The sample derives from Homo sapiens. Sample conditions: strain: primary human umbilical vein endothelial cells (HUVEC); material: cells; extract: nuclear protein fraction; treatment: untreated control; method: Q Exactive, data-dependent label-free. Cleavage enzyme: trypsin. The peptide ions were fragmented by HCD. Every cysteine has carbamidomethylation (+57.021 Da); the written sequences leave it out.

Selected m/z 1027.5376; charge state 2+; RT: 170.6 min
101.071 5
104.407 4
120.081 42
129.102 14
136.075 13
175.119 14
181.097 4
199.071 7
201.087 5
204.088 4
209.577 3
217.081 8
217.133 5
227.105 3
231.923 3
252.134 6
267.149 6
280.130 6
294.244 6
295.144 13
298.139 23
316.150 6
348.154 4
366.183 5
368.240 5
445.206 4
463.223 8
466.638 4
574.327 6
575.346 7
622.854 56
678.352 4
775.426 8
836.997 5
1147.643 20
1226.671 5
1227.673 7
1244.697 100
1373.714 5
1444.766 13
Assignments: 175.119: y1 | 575.346: y5 | 775.426: y7 | 1147.643: y10 | 574.327: y10(2+) | 1244.697: y11 | 622.854: y11(2+) | 1444.766: y13 | 217.081: b2 | 316.150: b3 | 463.223: b4 | 1227.673: y11-NH3 | 199.071: b2-H2O | 298.139: b3-H2O | 445.206: b4-H2O | 201.087: AE internal | 267.149: FF-CO internal | 295.144: FF internal | 348.154: FAE internal | 366.183: FFA internal | 120.081: Imm-F
Match: ESVFFAEPPFKAEISSIR (99%)
Modified residues: none; Theoretical neutral mass: 2053.0520 Da; Precursor error: +4.2 ppm; Intensity explained: 78%; Cleavages seen: 9 of 17; Source protein: Ankycorbin (RAI14, Q9P0K7)